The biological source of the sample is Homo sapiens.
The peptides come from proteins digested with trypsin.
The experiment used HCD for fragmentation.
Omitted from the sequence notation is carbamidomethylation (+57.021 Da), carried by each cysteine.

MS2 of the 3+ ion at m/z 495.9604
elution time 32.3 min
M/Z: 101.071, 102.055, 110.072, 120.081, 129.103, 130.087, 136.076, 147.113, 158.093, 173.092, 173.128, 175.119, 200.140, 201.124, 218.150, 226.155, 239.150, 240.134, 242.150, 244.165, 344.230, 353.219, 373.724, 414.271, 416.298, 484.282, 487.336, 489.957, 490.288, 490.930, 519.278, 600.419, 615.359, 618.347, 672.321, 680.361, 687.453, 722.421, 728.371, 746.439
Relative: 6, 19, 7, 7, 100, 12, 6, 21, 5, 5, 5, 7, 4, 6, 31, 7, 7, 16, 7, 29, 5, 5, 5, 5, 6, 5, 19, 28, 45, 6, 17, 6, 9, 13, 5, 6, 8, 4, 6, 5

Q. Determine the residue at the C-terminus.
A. That is lysine (K).

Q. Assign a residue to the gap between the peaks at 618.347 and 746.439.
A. With a residue mass of 128.095, lysine (K) matches the gap of 128.092.

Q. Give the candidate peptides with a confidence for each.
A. QKLQLEKVTAEAK [firm, 99%]

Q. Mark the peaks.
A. [(101.071, "a1"), (102.055, "imm(E)"), (120.081, "b2-H2O^2+"), (129.103, "y1-H2O"), (130.087, "y1-NH3"), (147.113, "y1"), (173.092, "internal-TA"), (201.124, "y2-NH3"), (218.150, "y2"), (239.150, "b2-H2O"), (240.134, "b2-NH3"), (242.150, "internal-LQ"), (353.219, "b3-NH3"), (373.724, "y7^2+"), (489.957, "parent-H2O^3+"), (490.288, "parent-NH3^3+"), (519.278, "y5"), (615.359, "y11^2+"), (618.347, "y6"), (722.421, "b6-H2O"), (746.439, "y7")]
Probably co-isolated: KADVEEESLALRK, 3+, precursor 496.61. Ions: b2 200.140, y3 416.298, y4 487.336, y5 600.419, b6 672.321, y6 687.453